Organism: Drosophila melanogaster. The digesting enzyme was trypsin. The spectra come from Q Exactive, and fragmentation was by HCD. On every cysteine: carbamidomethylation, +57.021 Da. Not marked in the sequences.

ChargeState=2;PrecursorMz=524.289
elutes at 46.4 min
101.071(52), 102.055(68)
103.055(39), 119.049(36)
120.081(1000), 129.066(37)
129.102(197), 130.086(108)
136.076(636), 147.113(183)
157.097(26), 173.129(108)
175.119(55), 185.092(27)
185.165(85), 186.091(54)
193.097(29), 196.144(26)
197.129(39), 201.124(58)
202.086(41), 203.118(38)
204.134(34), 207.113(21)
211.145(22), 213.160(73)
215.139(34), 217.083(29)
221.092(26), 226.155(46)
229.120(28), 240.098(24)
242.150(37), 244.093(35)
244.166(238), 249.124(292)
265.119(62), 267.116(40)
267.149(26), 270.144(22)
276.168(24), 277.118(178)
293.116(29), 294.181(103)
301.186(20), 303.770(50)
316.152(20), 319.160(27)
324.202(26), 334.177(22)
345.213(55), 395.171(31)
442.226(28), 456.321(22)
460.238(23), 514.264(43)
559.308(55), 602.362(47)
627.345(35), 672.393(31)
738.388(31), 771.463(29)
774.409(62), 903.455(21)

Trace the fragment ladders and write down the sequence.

The precursor has m/z 524.289 and charge 2+, which gives a neutral mass of 1046.563 Da.

y series, reading in from the C-terminus, initial value water plus a proton (19.018):
y1 147.113: +128.095 = K
y2 244.166: +97.053 = P
y3 345.213: +101.047 = T
y4 460.238: +115.025 = D
y5 559.308: +99.070 = V
y6 672.393: +113.085 = L/I
y7 771.463: +99.070 = V
Interval from the last y ion to the full peptide (MH+): 276.11 = perhaps E + F (order unknown)

Sequence with mass gaps: [gap 276.11]VLVDTPK. L is written for L/I.

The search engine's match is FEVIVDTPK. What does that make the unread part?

Gap 276.11 -> FE (276.111)
The peptide's calculated mass is 1046.565 Da.

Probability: 99%
Peak assignments:
* 102.055 = E immonium
* 120.081 = F immonium
* 129.102 = y1-H2O
* 130.086 = y1-NH3
* 147.113 = y1
* 185.165 = internal VI-CO
* 201.124 = internal EV-CO
* 213.160 = internal VI
* 217.083 = internal DT
* 226.155 = y2-H2O
* 229.120 = internal EV
* 244.166 = y2
* 249.124 = a2
* 277.118 = b2
* 316.152 = internal VDT
* 345.213 = y3
* 442.226 = y4-H2O
* 460.238 = y4
* 559.308 = y5
* 672.393 = y6
* 771.463 = y7